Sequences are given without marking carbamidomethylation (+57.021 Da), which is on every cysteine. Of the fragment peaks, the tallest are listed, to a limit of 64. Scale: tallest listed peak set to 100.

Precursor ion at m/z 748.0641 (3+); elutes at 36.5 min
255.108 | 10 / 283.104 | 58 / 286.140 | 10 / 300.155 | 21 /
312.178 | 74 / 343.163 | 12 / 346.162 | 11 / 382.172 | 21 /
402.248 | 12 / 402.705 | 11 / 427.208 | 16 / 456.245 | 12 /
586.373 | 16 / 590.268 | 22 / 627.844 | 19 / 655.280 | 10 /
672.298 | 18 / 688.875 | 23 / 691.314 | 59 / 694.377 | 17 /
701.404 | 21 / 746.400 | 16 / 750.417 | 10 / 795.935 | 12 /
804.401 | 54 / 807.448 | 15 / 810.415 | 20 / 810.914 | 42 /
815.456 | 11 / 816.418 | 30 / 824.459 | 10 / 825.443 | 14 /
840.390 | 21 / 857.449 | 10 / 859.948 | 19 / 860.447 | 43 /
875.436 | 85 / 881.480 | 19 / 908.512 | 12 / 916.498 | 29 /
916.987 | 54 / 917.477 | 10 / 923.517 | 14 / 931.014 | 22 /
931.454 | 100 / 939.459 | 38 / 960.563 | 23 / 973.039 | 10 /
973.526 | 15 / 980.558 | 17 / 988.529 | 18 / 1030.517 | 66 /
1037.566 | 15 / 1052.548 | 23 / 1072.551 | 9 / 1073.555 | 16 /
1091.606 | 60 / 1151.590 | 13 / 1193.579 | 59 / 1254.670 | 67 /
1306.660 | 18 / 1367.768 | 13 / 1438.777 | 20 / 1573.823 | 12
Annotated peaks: 255.108 (a3), 283.104 (b3), 312.178 (y2), 346.162 (y5²⁺), 382.172 (b4), 402.705 (y6²⁺), 427.208 (y3), 590.268 (y4), 627.844 (b11²⁺), 691.314 (y5), 750.417 (b7), 804.401 (y6), 816.418 (y13-NH3²⁺), 875.436 (y7), 881.480 (y14²⁺), 908.512 (b16²⁺), 931.014 (y15²⁺), 960.563 (b9), 980.558 (y16²⁺), 988.529 (y8), 1091.606 (b10), 1151.590 (y9), 1254.670 (b11), 1367.768 (b12), 1438.777 (b13)
Suggested sequence: D[-18.0106]GQVVIRPIMYIALTYDHR - probable, 85%; or anything else - unlikely, 15%
Mods: dehydration on D1
From protein: Dihydrolipoyllysine-residue succinyltransferase (sucB, A0A7Y4IQQ1)
Observed mass: 2241.170 Da

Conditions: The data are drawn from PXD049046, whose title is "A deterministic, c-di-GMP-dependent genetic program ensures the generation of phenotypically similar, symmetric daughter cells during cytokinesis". Taxon: Myxococcus xanthus. Cells with biotin 100 µM and cephalexin 35 µg/ml for 4 h; RIPA lysis, streptavidin bead enrichment, on-bead trypsin digest, C18 desalting; nanoLC C18 40 min gradient, Orbitrap Exploris 480, data-dependent acquisition. Sample details: material: cells; treatment: biotin 100 µM and cephalexin 35 µg/ml; time: 4 h; medium: 1% CTT liquid medium; extract: streptavidin enrichment of biotinylated proteins, on-bead tryptic digest. Protease: trypsin. Note that the data were acquired on Orbitrap Exploris 480 with HCD fragmentation.